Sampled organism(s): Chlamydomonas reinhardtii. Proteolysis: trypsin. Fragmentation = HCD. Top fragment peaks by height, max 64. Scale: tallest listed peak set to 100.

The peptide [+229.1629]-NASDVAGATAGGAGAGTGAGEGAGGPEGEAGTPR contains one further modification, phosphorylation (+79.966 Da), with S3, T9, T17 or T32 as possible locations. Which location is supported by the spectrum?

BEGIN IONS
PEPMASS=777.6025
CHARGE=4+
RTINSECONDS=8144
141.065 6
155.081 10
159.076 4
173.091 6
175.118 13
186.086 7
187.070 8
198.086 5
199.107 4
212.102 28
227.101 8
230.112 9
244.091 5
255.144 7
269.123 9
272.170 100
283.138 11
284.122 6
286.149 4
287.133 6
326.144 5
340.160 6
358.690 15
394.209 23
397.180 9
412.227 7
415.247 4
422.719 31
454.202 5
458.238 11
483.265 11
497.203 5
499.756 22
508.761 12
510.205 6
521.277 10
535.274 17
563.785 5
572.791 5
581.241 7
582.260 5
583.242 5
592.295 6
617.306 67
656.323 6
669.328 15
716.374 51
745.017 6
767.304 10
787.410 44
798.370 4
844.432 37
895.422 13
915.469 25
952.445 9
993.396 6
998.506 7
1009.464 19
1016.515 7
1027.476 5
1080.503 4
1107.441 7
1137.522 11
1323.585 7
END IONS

T32 accounts for y5 at 581.241, y7 at 767.304 and y11 at 1107.441, which T17 cannot do. Judged by y5 at 581.241, y7 at 767.304 and y11 at 1107.441, the fit is to T32 and not to T9. b4 at 617.306, b5 at 716.374 and b6 at 787.410 will fit T32 but will not fit S3. T32 carries the modification: [+229.1629]-NASDVAGATAGGAGAGTGAGEGAGGPEGEAGT[+79.9663]PR.

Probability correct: 99%
Assignments: 141.065 is internal AS-H2O | 155.081 is internal GP | 159.076 is internal AS | 173.091 is internal AT | 175.118 is y1 | 186.086 is internal AGG | 187.070 is internal GE | 199.107 is internal PE-CO | 212.102 is internal GGP | 227.101 is internal PE | 230.112 is internal GAT | 244.091 is internal GEG | 255.144 is y2-NH3 | 272.170 is y2 | 283.138 is internal AGGP | 284.122 is internal GPE | 287.133 is internal TAGG | 412.227 is y4-H3PO4 | 415.247 is b2 | 483.265 is y5-H3PO4 | 497.203 is y9^2+ | 510.205 is y4 | 581.241 is y5 | 617.306 is b4 | 669.328 is y7-H3PO4 | 716.374 is b5 | 767.304 is y7 | 787.410 is b6 | 798.370 is y8-H3PO4 | 844.432 is b7 | 895.422 is y9-H3PO4 | 915.469 is b8 | 952.445 is y10-H3PO4 | 993.396 is y9 | 998.506 is b9-H2O | 1009.464 is y11-H3PO4 | 1016.515 is b9 | 1080.503 is y12-H3PO4 | 1107.441 is y11 | 1137.522 is y13-H3PO4 | 1323.585 is y15-H3PO4